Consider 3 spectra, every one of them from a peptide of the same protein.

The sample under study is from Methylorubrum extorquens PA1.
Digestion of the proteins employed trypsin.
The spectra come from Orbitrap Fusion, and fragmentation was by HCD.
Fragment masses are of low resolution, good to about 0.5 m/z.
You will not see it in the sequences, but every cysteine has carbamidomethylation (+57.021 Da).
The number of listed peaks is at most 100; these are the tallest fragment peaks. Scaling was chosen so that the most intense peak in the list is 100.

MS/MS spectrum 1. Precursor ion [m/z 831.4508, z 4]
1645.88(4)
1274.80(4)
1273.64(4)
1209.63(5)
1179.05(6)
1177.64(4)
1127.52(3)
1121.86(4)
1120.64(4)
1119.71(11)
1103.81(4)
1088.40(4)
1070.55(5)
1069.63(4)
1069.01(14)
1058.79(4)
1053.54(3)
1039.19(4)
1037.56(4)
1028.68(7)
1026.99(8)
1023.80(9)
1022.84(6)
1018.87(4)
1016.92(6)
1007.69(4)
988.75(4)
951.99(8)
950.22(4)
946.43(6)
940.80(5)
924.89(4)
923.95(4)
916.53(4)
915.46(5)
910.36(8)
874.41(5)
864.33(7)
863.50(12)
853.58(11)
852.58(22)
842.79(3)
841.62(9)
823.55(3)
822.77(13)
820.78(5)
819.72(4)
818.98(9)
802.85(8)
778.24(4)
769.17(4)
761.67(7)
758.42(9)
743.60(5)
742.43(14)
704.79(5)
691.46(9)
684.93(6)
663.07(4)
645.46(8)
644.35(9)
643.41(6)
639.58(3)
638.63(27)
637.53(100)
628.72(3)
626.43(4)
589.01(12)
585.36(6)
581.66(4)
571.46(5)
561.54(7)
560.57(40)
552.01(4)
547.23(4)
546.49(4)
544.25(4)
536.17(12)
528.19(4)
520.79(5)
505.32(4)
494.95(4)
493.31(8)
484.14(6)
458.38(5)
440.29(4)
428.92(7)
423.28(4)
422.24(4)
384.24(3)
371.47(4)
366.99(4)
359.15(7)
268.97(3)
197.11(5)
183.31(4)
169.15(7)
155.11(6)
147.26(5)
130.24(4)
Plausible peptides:
* VPPYSVVVSGTTPGKPLPDGTPGPGLYCAVIVK	near certain, 99%
Matched peaks: [(147.26, "y1"), (169.15, "a2"), (197.11, "b2"), (458.38, "y4"), (544.25, "b5"), (560.57, "y10 2+"), (589.01, "y11 2+"), (637.53, "y12 2+"), (643.41, "b6"), (742.43, "b7"), (743.60, "b7 isotope"), (822.77, "y16 2+"), (841.62, "b8"), (842.79, "b8 isotope"), (852.58, "y7"), (853.58, "y7 isotope"), (1022.84, "y9"), (1069.01, "y21 2+"), (1119.71, "y10"), (1120.64, "y10 isotope"), (1273.64, "y12"), (1274.80, "y12 isotope")]

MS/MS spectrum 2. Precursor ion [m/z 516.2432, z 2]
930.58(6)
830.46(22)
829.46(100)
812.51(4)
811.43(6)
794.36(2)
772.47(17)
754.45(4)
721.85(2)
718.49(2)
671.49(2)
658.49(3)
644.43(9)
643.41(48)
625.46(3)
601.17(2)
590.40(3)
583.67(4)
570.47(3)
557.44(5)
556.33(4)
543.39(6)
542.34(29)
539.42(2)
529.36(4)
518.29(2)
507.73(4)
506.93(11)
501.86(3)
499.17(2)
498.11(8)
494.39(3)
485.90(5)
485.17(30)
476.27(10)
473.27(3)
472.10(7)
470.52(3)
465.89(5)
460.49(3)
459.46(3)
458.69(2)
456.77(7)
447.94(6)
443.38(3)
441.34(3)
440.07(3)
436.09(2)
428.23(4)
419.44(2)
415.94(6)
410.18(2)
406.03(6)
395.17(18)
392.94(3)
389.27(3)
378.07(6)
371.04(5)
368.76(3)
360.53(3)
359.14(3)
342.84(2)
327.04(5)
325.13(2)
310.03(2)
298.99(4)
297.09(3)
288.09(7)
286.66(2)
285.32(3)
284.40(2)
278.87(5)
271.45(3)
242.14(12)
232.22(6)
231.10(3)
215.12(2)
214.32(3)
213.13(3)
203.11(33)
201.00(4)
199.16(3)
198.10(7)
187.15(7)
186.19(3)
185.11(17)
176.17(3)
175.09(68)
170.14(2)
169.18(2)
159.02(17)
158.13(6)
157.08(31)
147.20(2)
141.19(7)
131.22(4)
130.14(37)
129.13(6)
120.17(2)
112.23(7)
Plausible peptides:
* TTGETFYGR	near certain, 99%
Matched peaks: [(120.17, "immonium F"), (157.08, "y1-H2O"), (175.09, "y1 or a2"), (185.11, "b2-H2O"), (203.11, "b2"), (242.14, "b3-H2O"), (389.27, "b4"), (395.17, "y3"), (542.34, "y4"), (543.39, "y4 isotope"), (643.41, "y5"), (644.43, "y5 isotope"), (754.45, "y6-H2O"), (772.47, "y6"), (811.43, "y7-H2O"), (829.46, "y7"), (830.46, "y7 isotope"), (930.58, "y8")]

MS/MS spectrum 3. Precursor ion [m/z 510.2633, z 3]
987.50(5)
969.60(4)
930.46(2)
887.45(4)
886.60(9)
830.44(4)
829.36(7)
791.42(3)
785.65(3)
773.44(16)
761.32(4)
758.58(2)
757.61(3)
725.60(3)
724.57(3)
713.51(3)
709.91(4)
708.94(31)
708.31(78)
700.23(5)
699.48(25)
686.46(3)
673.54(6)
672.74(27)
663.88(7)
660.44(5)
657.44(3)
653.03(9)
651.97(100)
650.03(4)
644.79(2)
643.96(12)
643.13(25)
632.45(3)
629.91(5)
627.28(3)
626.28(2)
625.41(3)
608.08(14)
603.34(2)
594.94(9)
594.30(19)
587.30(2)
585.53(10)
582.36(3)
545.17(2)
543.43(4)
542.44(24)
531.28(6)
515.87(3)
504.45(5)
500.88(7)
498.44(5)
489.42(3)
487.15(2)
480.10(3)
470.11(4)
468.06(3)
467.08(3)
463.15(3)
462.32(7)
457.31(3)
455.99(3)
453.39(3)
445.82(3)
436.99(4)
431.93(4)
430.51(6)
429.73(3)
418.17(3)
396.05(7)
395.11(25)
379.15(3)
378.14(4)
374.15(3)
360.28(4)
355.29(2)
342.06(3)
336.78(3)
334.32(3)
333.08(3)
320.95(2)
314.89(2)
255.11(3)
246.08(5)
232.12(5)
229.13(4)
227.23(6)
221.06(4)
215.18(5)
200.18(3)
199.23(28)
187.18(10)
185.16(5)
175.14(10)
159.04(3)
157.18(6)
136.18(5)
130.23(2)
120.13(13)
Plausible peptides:
* IIDRTTGETFYGR	near certain, 99%
Matched peaks: [(120.13, "immonium F"), (136.18, "immonium Y"), (175.14, "y1"), (199.23, "a2"), (227.23, "b2"), (232.12, "y2"), (395.11, "y3"), (396.05, "y3 isotope"), (498.44, "b4"), (542.44, "y4"), (543.43, "y4 isotope"), (585.53, "y10-H2O 2+"), (594.30, "y10 2+"), (643.13, "y5 or y11-H2O 2+"), (651.97, "y11 2+"), (699.48, "y12-H2O 2+"), (708.31, "y12 2+"), (829.36, "y7"), (830.44, "y7 isotope"), (886.60, "b8"), (887.45, "b8 isotope"), (930.46, "y8"), (987.50, "b9")]

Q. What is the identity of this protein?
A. 2,3,4,5-tetrahydropyridine-2,6-dicarboxylate N-succinyltransferase (dapD, A9W317).

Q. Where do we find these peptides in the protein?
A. IIDRTTGETFYGR (217-229), TTGETFYGR (221-229), VPPYSVVVSGTTPGKPLPDGTPGPGLYCAVIVK (230-262).

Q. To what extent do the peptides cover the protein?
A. Together they cover 46 out of 280 residues (16%).